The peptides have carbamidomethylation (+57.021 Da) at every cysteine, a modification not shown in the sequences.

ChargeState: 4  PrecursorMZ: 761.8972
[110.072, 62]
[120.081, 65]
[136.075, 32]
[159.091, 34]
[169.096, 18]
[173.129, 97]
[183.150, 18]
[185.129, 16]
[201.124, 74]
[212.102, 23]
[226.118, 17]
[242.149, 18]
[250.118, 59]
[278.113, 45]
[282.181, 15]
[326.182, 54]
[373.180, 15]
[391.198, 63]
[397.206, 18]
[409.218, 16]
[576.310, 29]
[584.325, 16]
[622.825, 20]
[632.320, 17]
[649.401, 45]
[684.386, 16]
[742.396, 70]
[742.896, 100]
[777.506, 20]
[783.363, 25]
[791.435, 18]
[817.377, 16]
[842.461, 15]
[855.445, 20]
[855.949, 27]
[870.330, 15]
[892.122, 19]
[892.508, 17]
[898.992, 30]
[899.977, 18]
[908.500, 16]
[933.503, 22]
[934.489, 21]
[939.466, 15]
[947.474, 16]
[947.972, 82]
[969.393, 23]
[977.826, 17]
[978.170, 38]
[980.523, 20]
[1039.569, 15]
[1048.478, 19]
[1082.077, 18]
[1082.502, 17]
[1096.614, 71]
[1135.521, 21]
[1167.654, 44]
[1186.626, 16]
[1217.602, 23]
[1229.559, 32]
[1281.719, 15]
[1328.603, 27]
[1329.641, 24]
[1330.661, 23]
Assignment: LSGDWNPLHIDPNFASLAGFDKPILHGL
Probability: 90%
Lower-ranked matches: none found
Modifications: none; Molecular formula: C142H210N36O39; Intensity explained: 50%; Bonds covered: 11 of 27; Observed mass: 3043.560 Da; Order not fixed by the main ion series: G3-N6, P7-D11, P12-A15, S16-L17, G19-F20, P23-L25, H26-L28
Fragment ions:
[110.072, 62] = H immonium
[120.081, 65] = F immonium
[136.075, 32] = unknown
[159.091, 34] = W immonium
[169.096, 18] = unknown
[173.129, 97] = a(2)
[183.150, 18] = unknown
[185.129, 16] = internal-LA
[201.124, 74] = b(2)
[212.102, 23] = internal-NP
[226.118, 17] = unknown
[242.149, 18] = internal-LAG
[250.118, 59] = unknown
[278.113, 45] = unknown
[282.181, 15] = unknown
[326.182, 54] = y(3)
[373.180, 15] = unknown
[391.198, 63] = internal-FDK
[397.206, 18] = unknown
[409.218, 16] = unknown
[576.310, 29] = internal-PLHID
[584.325, 16] = y(11)^2
[622.825, 20] = unknown
[632.320, 17] = unknown
[649.401, 45] = y(6)
[684.386, 16] = y(13)^2
[742.396, 70] = unknown
[742.896, 100] = unknown
[777.506, 20] = y(7)
[783.363, 25] = unknown
[791.435, 18] = y(22)^3
[817.377, 16] = unknown
[842.461, 15] = unknown
[855.445, 20] = unknown
[855.949, 27] = unknown
[870.330, 15] = unknown
[892.122, 19] = unknown
[892.508, 17] = y(8)
[898.992, 30] = y(17)^2
[899.977, 18] = unknown
[908.500, 16] = unknown
[933.503, 22] = unknown
[934.489, 21] = unknown
[939.466, 15] = b(17)^2
[947.474, 16] = unknown
[947.972, 82] = y(18)-17^2
[969.393, 23] = unknown
[977.826, 17] = y(27)^3
[978.170, 38] = unknown
[980.523, 20] = unknown
[1039.569, 15] = unknown
[1048.478, 19] = unknown
[1082.077, 18] = unknown
[1082.502, 17] = unknown
[1096.614, 71] = y(10)
[1135.521, 21] = unknown
[1167.654, 44] = y(11)
[1186.626, 16] = y(22)^2
[1217.602, 23] = unknown
[1229.559, 32] = unknown
[1281.719, 15] = unknown
[1328.603, 27] = b(12)-17
[1329.641, 24] = unknown
[1330.661, 23] = unknown

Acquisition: Material from Homo sapiens was analysed. Sample conditions: material: prostate tissue, FFPE radical prostatectomy; extract: whole cell protein extract, FASP digest; method: super-SILAC spike-in, SAX fractionation, Q Exactive. Dissociation method: HCD.